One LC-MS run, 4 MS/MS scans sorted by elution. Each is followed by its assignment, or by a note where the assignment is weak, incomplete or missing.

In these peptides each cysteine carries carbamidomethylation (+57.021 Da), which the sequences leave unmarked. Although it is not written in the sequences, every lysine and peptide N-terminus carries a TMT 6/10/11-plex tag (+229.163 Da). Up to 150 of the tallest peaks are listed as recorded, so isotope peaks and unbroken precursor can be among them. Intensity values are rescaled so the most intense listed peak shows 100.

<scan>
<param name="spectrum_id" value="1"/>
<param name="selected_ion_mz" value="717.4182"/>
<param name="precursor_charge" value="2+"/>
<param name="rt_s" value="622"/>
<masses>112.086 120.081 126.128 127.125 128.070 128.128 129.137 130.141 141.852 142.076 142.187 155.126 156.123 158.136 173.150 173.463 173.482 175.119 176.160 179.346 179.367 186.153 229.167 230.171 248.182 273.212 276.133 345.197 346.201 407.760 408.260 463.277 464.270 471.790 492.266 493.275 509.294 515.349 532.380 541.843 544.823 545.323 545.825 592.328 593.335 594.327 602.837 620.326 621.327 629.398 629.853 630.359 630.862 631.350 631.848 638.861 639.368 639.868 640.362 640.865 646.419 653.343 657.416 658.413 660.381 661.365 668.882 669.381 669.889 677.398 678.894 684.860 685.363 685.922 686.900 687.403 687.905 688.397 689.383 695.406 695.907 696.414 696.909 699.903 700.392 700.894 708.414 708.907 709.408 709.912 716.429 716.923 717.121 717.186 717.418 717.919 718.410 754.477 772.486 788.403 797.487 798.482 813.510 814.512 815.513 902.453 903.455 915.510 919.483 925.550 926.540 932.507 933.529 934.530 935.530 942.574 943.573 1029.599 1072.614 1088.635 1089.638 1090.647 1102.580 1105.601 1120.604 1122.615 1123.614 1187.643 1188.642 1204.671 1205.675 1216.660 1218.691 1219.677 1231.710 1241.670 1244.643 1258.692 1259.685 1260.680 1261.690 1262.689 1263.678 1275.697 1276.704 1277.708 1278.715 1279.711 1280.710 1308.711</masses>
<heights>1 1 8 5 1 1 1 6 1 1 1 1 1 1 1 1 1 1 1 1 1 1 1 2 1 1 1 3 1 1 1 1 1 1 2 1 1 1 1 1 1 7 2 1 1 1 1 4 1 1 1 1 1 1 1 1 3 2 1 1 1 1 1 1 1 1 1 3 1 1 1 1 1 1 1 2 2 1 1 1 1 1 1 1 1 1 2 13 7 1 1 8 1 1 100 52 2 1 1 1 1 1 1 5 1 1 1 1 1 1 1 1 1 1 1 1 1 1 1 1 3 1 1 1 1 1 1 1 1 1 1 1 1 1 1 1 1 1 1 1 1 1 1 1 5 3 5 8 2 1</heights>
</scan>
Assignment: DFQPANKR
Probability correct: 0.98
PTMs: only the fixed ones
Monoisotopic mass: 1432.8192 Da
Precursor error: +1.8 ppm
Bond coverage: 6 of 7
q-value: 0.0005
Residues whose order the peaks leave open: P4-A5
What each peak is:
* 717.418 = parent²⁺
* 717.919 = parent²⁺ isotope
* 708.907 = parent-NH3²⁺
* 126.128 = reporter
* 709.408 = parent-NH3²⁺ isotope
* 545.323 = y7²⁺
* 130.141 = reporter
* 127.125 = reporter
* 814.512 = y5
* 620.326 = b3
* 1089.638 = y7
* 345.197 = b1
* 708.414 = parent-H2O²⁺
* 230.171 = tag ion
* 545.825 = y7²⁺ isotope
* 492.266 = b2
* 797.487 = y5-NH3
* 1090.647 = y7 isotope
* 175.119 = y1
* 815.513 = y5 isotope
* 592.328 = a3
* 942.574 = y6
* 621.327 = b3 isotope
* 630.359 = b7²⁺
* 464.270 = a2
* 407.760 = y5²⁺
* 925.550 = y6-NH3
* 1072.614 = y7-NH3
* 630.862 = b7²⁺ isotope
* 902.453 = b6
* 629.398 = y3-NH3
* 532.380 = y2
* 128.128 = reporter
* 943.573 = y6 isotope
* 709.912 = parent-NH3²⁺ 2nd isotope
* 646.419 = y3
* 129.137 = reporter
* 471.790 = y6²⁺
* 408.260 = y5²⁺ isotope
* 346.201 = b1 isotope
* 593.335 = a3 isotope
* 515.349 = y2-NH3
* 112.086 = immonium R-NH3
* 463.277 = y6-NH3²⁺
* 276.133 = internal-FQ
* 903.455 = b6 isotope
* 120.081 = immonium F

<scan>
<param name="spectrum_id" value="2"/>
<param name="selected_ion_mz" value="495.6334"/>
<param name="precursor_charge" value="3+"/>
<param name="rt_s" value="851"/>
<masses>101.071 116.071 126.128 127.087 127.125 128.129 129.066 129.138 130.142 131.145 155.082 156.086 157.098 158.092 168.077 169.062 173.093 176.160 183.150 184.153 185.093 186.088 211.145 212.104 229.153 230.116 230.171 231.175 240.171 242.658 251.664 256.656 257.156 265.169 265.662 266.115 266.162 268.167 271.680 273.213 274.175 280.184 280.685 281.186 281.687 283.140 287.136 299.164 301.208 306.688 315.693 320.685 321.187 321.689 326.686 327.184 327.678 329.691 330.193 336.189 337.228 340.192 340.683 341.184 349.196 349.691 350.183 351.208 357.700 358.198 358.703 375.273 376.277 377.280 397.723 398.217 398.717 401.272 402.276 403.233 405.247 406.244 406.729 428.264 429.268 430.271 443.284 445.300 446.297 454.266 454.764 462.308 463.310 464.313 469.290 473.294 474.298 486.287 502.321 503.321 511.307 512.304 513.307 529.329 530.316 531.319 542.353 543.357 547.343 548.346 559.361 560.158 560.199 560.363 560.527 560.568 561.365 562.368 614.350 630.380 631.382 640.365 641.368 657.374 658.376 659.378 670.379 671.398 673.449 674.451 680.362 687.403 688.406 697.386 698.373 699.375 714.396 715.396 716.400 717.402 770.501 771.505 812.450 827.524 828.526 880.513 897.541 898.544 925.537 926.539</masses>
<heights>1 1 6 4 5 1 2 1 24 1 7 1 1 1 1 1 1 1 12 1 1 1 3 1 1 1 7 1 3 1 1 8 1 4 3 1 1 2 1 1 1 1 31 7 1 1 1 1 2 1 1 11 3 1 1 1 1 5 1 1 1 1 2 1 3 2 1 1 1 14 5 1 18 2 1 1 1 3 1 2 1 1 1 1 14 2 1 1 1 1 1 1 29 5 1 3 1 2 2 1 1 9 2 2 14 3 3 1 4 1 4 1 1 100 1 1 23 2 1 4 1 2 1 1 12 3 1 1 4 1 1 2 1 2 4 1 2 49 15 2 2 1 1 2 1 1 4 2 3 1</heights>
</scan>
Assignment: AGATQGPLPSK
Probability correct: 0.99
PTMs: only the fixed ones
Monoisotopic mass: 1483.8764 Da
Precursor error: +1.3 ppm
Bond coverage: 9 of 10
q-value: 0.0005
Residues whose order the peaks leave open: G2-A3
What each peak is:
* 560.363 = y3
* 715.396 = b6
* 280.685 = y3²⁺
* 463.310 = y2
* 130.142 = reporter
* 561.365 = y3 isotope
* 376.277 = y1
* 716.400 = b6 isotope
* 429.268 = b3
* 530.316 = b4
* 658.376 = b5
* 183.150 = internal-PL-CO
* 512.304 = b4-H2O
* 155.082 = internal-GP
* 281.186 = y3²⁺ isotope
* 230.171 = tag ion
* 126.128 = reporter
* 464.313 = y2 isotope
* 127.125 = reporter
* 673.449 = y4
* 897.541 = a8
* 127.087 = internal-GP-CO
* 698.373 = b6-NH3
* 630.380 = a5
* 659.378 = b5 isotope
* 925.537 = b8
* 401.272 = a3
* 542.353 = y3-H2O
* 531.319 = b4 isotope
* 211.145 = internal-PL
* 377.280 = y1 isotope
* 502.321 = a4
* 301.208 = b1
* 430.271 = b3 isotope
* 129.066 = internal-GA
* 640.365 = b5-H2O
* 562.368 = y3 2nd isotope
* 770.501 = y5
* 513.307 = b4-H2O isotope
* 697.386 = b6-H2O
* 687.403 = a6
* 717.402 = b6 2nd isotope
* 898.544 = a8 isotope
* 268.167 = internal-GPL
* 827.524 = y6
* 101.071 = immonium Q
* 157.098 = internal-PS-CO
* 926.539 = b8 isotope
* 186.088 = internal-QG
* 212.104 = internal-TQ-H2O
* 445.300 = y2-H2O
* 185.093 = internal-PS
* 184.153 = internal-PL-CO isotope
* 674.451 = y4 isotope
* 699.375 = b6-NH3 isotope
* 812.450 = b7
* 230.116 = internal-TQ
* 503.321 = a4 isotope
* 129.138 = reporter
* 631.382 = a5 isotope
* 131.145 = reporter
* 771.505 = y5 isotope
* 273.213 = a1
* 173.093 = internal-AT
* 543.357 = y3-H2O isotope
* 281.687 = y3²⁺ 2nd isotope
* 641.368 = b5-H2O isotope
* 828.526 = y6 isotope
* 337.228 = y4²⁺
* 688.406 = a6 isotope
* 156.086 = internal-GP isotope
* 231.175 = tag ion isotope
* 287.136 = internal-TQG
* 283.140 = internal-QGP
* 271.680 = y3-H2O²⁺
* 469.290 = y7-H2O²⁺
* 158.092 = internal-QG-CO
* 402.276 = a3 isotope
* 128.129 = reporter

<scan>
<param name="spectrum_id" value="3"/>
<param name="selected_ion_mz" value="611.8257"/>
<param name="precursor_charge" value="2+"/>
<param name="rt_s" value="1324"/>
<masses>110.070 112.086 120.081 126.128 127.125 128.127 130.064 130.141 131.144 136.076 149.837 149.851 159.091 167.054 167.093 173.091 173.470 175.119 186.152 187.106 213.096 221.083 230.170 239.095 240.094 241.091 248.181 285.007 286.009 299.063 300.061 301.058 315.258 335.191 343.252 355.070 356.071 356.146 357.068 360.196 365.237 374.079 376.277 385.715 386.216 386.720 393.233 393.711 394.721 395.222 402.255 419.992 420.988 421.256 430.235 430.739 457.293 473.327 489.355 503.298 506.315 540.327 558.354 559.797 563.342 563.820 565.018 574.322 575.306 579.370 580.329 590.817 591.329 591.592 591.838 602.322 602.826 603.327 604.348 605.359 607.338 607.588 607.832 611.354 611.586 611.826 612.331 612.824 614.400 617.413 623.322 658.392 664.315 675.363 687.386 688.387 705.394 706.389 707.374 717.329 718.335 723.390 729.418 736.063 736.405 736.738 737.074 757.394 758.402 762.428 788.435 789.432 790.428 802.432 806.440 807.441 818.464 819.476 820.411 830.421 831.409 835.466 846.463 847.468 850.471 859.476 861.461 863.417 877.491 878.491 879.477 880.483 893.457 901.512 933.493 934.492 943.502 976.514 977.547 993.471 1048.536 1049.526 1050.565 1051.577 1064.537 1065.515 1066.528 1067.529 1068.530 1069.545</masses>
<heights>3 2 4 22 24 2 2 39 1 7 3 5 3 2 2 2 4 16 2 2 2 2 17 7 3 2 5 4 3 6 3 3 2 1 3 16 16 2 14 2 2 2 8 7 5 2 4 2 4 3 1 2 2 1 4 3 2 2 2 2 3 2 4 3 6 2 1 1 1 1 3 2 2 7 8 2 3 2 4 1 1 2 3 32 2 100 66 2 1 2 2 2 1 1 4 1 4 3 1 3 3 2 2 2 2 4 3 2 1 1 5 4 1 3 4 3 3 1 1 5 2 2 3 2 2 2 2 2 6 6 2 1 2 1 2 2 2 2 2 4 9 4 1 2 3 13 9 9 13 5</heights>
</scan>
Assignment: YLGPWSDR
Probability correct: 0.55
What each peak is:
* 611.826 = parent²⁺
* 612.331 = parent²⁺ isotope
* 130.141 = reporter
* 127.125 = reporter
* 126.128 = reporter
* 230.170 = tag ion
* 175.119 = y1
* 1048.536 = b7
* 136.076 = immonium Y
* 563.342 = b3
* 830.421 = y7
* 393.233 = b1
* 717.329 = y6
* 602.826 = parent-H2O²⁺
* 846.463 = b5
* 506.315 = b2
* 159.091 = immonium W
* 718.335 = y6 isotope
* 847.468 = b5 isotope
* 933.493 = b6
* 603.327 = parent-H2O²⁺ isotope
* 128.127 = reporter
* 365.237 = a1
* 112.086 = immonium R-NH3
* 934.492 = b6 isotope
* 131.144 = reporter

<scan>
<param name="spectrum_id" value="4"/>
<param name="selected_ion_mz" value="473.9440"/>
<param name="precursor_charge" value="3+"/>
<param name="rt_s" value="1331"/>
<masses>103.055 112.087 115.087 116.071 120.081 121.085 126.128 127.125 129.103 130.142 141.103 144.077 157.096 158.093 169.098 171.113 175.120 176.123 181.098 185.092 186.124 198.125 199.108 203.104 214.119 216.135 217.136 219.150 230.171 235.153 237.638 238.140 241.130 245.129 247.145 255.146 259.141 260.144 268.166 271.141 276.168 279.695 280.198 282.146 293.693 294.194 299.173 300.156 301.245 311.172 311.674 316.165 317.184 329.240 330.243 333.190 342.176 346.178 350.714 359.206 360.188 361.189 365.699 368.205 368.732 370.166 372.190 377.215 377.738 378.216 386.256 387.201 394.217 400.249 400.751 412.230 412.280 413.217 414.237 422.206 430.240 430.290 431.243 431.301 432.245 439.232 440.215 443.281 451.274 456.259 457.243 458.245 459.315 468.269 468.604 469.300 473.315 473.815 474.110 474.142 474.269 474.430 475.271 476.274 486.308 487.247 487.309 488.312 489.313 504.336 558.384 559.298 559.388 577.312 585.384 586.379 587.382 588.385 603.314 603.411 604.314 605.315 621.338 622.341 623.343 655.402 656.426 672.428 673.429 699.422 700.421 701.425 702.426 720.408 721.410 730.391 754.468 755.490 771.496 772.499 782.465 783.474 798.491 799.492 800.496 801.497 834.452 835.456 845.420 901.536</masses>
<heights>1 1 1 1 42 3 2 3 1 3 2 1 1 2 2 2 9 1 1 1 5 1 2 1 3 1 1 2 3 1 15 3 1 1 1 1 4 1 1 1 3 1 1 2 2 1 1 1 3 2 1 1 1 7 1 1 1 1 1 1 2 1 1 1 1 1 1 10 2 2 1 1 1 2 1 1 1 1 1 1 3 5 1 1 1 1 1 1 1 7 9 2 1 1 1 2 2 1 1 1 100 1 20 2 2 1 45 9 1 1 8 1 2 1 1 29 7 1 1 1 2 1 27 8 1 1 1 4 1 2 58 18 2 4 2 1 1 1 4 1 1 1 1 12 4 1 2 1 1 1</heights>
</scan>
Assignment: VTGVNVFPTTR
Probability correct: 0.99
PTMs: only the fixed ones
Monoisotopic mass: 1418.8085 Da
Precursor error: +1.2 ppm
Bond coverage: 10 of 10
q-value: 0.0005
Residues whose order the peaks leave open: none
What each peak is:
* 700.421 = b5
* 487.309 = b3
* 120.081 = immonium F
* 586.379 = b4
* 621.338 = y5
* 701.425 = b5 isotope
* 237.638 = y4²⁺
* 799.492 = b6
* 377.215 = y3
* 175.120 = y1
* 457.243 = y4-NH3
* 488.312 = b3 isotope
* 622.341 = y5 isotope
* 558.384 = a4
* 329.240 = b1
* 587.382 = b4 isotope
* 456.259 = y4-H2O
* 186.124 = internal-VN-CO
* 430.290 = b2
* 672.428 = a5
* 800.496 = b6 isotope
* 720.408 = y6
* 259.141 = y2-NH3
* 771.496 = a6
* 276.168 = y2
* 230.171 = tag ion
* 127.125 = reporter
* 121.085 = immonium F isotope
* 130.142 = reporter
* 214.119 = internal-VN
* 301.245 = a1
* 238.140 = y4²⁺ isotope
* 311.172 = y5²⁺
* 360.188 = y3-NH3
* 702.426 = b5 2nd isotope
* 834.452 = y7
* 604.314 = y5-NH3
* 158.093 = y1-NH3
* 199.108 = internal-PT
* 282.146 = internal-PTT-H2O
* 126.128 = reporter
* 458.245 = internal-NVFP
* 171.113 = internal-PT-CO
* 559.388 = a4 isotope
* 469.300 = b3-H2O
* 721.410 = y6 isotope
* 378.216 = y3 isotope
* 219.150 = internal-VF-CO
* 772.499 = a6 isotope
* 459.315 = a3
* 673.429 = a5 isotope
* 782.465 = b6-NH3
* 203.104 = internal-TT
* 217.136 = internal-FP-CO
* 623.343 = y5 2nd isotope
* 245.129 = internal-FP
* 330.243 = b1 isotope
* 181.098 = internal-PT-H2O
* 359.206 = y3-H2O
* 835.456 = y7 isotope
* 489.313 = b3 2nd isotope
* 361.189 = internal-NVF
* 311.674 = y5²⁺ isotope
* 588.385 = b4 2nd isotope
* 129.103 = internal-GV-CO
* 300.156 = internal-PTT
* 801.497 = b6 2nd isotope
* 605.315 = y5-NH3 isotope
* 112.087 = immonium R-NH3
* 346.178 = internal-FPT
* 176.123 = y1 isotope
* 412.280 = b2-H2O
* 372.190 = internal-TGVN
* 247.145 = internal-VF
* 468.604 = parent-NH3³⁺ isotope
* 157.096 = internal-GV
* 260.144 = y2-NH3 isotope
* 468.269 = parent-NH3³⁺
* 783.474 = b6-NH3 isotope
* 185.092 = internal-TT-H2O
* 271.141 = internal-GVN

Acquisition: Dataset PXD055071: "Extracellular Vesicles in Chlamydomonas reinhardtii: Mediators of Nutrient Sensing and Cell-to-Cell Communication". Material from Chlamydomonas reinhardtii was analysed. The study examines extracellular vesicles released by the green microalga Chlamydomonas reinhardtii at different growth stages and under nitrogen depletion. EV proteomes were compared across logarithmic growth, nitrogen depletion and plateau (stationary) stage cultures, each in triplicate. Cells grown in TAP or nitrogen-free TAP under continuous light at 25 °C; extracellular vesicles isolated from culture medium and proteins analysed by LC-MS/MS on an Orbitrap Fusion. Proteolysis: trypsin. For these measurements the instrument was Orbitrap Fusion and fragmentation was done by HCD.